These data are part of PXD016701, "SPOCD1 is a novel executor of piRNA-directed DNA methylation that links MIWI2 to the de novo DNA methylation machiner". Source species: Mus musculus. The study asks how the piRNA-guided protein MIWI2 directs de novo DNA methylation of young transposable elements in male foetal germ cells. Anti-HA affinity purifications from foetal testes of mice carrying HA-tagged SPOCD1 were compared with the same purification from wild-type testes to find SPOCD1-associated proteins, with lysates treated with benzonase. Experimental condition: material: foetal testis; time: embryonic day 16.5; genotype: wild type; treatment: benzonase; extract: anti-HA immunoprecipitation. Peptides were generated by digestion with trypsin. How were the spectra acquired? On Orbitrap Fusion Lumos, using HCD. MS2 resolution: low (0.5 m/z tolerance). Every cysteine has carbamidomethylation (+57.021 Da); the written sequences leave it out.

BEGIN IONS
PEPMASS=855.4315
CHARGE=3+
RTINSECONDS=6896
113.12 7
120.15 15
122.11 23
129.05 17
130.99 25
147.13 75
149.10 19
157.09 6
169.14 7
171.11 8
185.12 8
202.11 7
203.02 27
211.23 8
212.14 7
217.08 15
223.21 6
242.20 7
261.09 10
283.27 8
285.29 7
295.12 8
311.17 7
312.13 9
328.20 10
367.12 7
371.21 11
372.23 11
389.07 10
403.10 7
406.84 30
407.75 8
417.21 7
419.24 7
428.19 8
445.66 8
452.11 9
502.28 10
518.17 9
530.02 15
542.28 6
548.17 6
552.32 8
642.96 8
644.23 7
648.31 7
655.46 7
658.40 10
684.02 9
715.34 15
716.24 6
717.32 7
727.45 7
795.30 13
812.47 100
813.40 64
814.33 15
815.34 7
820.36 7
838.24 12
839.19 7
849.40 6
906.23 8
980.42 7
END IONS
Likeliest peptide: NSSGVSPLYSPVSFCGIPGGVLQNK [good]
Monoisotopic mass: 2563.2741 Da
Precursor mass error: -0.5 ppm
Protein match: WD repeat-containing protein 11 (Wdr11, Q8K1X1)
Protein's organism: Mus musculus
Precursor neutral mass: 2563.273 Da
Order taken from the database: N1-S2, S3-G16, G20-V21
Annotation:
* 147.13 = y1
* 261.09 = y2
* 130.99 = y2++
* 389.07 = y3
* 502.28 = y4
* 658.40 = y6
* 715.34 = y7
* 812.47 = y8
* 406.84 = y8++
* 202.11 = b2
* 820.36 = b16++
* 129.05 = y1-H2O
* 371.21 = y3-H2O
* 185.12 = b2-NH3
* 328.20 = b4-H2O
* 428.19 = b5-NH3
* 417.21 = a5
* 120.15 = imm. F
* 716.24 = y7 M+1
* 813.40 = y8 M+1